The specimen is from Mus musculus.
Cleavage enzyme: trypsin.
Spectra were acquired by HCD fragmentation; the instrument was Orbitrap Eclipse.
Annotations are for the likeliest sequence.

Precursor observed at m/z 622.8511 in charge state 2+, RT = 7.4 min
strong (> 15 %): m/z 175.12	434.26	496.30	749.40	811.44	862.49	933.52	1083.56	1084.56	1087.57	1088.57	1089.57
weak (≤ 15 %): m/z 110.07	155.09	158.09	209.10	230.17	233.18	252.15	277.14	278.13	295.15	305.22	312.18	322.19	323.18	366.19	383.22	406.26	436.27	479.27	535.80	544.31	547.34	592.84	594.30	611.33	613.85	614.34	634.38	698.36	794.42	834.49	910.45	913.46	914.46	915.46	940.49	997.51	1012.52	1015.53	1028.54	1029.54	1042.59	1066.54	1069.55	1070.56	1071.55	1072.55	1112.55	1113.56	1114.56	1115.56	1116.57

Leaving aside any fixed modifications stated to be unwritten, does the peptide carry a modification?
Yes. Present: a TMTpro tag on the N-terminus.

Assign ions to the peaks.
mz,ion
175.12,y1 +R
312.18,y2 +H
383.22,y3 +A
496.30,y4 +I
611.33,y5 +D
698.36,y6 +S
811.44,y7 +L
434.26,b1 +[TMTpro]-E
547.34,b2 +L
634.38,b3 +S
749.40,b4 +D
862.49,b5 +I
933.52,b6 +A
535.80,b7++ +H
158.09,y1-NH3
295.15,y2-NH3
366.19,y3-NH3
479.27,y4-NH3
594.30,y5-NH3
794.42,y7-NH3
406.26,a1
834.49,a5
613.85,prec-H2O++
614.34,prec-NH3++
209.10,internal AH
322.19,internal IAH
110.07,immonium H
305.22,intact tag

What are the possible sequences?
[TMTpro]-ELSDIAHR, almost certain, 99%

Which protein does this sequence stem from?
Fructose-bisphosphate aldolase A (Aldoa, P05064), residues 15 to 22 (other genes whose proteins hold it: 1).

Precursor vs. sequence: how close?
m/z (calc) = 622.8495; error = +2.5 ppm.

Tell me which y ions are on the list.
y1, y2, y3, y4, y5, y6 and y7.

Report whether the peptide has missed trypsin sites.
Count: 0.